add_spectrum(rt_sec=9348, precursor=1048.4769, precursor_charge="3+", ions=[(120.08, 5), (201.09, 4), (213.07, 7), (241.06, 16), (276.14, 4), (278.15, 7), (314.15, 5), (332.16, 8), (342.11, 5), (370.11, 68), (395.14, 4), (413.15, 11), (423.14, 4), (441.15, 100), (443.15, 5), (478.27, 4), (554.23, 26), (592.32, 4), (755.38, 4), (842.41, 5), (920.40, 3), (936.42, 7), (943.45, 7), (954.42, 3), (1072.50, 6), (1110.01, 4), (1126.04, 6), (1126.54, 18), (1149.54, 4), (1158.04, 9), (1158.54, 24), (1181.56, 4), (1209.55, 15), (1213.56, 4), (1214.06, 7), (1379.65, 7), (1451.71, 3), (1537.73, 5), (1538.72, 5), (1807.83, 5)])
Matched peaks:
120.08 imm. F
201.09 int. EA
213.07 a2
241.06 b2
276.14 int. FQ
278.15 y2
314.15 int. PSF-H2O
332.16 int. PSF
342.11 a3
370.11 b3
413.15 a4
423.14 b4-H2O
441.15 b4
478.27 y4
554.23 b5
592.32 y5
755.38 y6
842.41 y7
943.45 y8
1072.50 y9
1126.04 y21-CH4SO^2+
1149.54 y21-NH3^2+
1158.04 y21^2+
1158.54 y21^2+ iso1
1209.55 y10
1213.56 y22-NH3^2+
1214.06 y22-NH3^2+ iso1
1379.65 y12
1537.73 y14
1538.72 y14 iso1
Interpretation: C[Pyro-carbamidomethyl]PEALFQPSFLGM[Oxidation]ESAGIHETSYNSIMK
Reliability: 65%
Runners-up: C[Pyro-carbamidomethyl]PEALFQP[Oxidation]SFLGMESAGIHETSYNSIMK, probability 5%
The doubt is over which residue is modified.
Neutral mass: 3142.409 Da

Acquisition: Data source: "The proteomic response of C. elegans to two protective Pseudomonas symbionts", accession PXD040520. Sample origin: Caenorhabditis elegans. About 1,500 worms per replicate were lysed with SDS/guanidinium buffer, sonicated with glass beads, reduced, alkylated and digested by SP3. Label-free DDA HCD nanoLC-MS/MS used a 2 h gradient on a 50 cm C18 column with an Orbitrap Fusion Lumos. Protein cleavage by trypsin. Peptides were fragmented with HCD and the spectra were recorded on Orbitrap Fusion Lumos.